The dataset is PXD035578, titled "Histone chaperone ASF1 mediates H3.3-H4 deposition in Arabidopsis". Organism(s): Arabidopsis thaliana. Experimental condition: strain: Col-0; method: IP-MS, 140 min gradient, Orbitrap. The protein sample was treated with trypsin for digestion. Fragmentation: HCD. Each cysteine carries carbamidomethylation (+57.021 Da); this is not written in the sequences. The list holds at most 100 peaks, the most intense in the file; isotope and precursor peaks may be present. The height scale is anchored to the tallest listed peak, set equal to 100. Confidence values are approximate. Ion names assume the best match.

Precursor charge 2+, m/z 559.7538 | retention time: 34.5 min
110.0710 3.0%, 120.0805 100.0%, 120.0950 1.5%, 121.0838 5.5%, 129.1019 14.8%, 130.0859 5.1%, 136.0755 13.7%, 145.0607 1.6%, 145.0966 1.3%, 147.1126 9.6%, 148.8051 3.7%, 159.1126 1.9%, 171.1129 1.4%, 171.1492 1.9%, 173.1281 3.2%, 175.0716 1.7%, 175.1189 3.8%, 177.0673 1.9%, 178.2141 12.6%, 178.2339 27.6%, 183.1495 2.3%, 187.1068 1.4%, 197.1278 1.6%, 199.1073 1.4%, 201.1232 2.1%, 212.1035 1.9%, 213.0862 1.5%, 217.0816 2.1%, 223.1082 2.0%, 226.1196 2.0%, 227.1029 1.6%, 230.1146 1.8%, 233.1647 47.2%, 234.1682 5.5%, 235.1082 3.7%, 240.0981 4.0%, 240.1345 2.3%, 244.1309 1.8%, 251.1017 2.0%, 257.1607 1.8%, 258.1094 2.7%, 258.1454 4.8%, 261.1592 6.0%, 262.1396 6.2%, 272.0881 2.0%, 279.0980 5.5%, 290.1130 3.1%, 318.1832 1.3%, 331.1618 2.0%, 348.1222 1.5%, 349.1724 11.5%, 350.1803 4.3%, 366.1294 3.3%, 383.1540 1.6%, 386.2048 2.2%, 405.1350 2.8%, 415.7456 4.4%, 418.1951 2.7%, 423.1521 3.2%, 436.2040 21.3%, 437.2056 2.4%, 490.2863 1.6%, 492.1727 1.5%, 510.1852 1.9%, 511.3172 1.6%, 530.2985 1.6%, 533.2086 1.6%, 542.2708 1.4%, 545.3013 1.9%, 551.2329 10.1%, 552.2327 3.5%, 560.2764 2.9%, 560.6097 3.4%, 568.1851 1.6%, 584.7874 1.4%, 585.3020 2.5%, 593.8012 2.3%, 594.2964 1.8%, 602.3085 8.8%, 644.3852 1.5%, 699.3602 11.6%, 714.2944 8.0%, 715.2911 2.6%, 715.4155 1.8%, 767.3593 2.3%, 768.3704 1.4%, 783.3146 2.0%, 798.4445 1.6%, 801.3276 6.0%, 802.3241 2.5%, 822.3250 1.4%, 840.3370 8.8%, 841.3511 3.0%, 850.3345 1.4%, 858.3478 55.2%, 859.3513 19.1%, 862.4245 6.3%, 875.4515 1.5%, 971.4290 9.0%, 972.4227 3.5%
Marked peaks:
ion	m/z
y1 +K	147.11
y2 +D	262.14
y3 +S	349.17
y4 +S	436.20
y5 +D	551.23
y6 +Y	714.29
y7 +S	801.33
y8 +G	858.35
y9 +L	971.43
b2 +FL	261.16
b3 +G	318.18
y1-H2O	129.10
y1-NH3	130.09
y2-H2O	244.13
y3-H2O	331.16
y4-H2O	418.20
y7-H2O	783.31
y8-H2O	840.34
a2	233.16
internal GS	145.06
internal LG	171.11
internal SS	175.07
internal SY-CO	223.11
internal LGS-H2O	240.13
internal SY	251.10
internal LGS	258.15
internal YD	279.10
internal SYD-H2O	348.12
internal SYD	366.13
internal GSYD	423.15
Imm-F	120.08
Imm-Y	136.08
Imm-F M+1	121.08
a2 M+1	234.17
y4 M+1	437.21
y5 M+1	552.23
y6 M+1	715.29
y7 M+1	802.32
y8 M+1	859.35
Match: FLGSYDSSDK
Assignment confidence: 0.99
PTMs: none
Theoretical neutral mass: 1117.4928 Da
Explained intensity: 68%
Bonds covered: 9 of 9
Order not shown by the fragments: none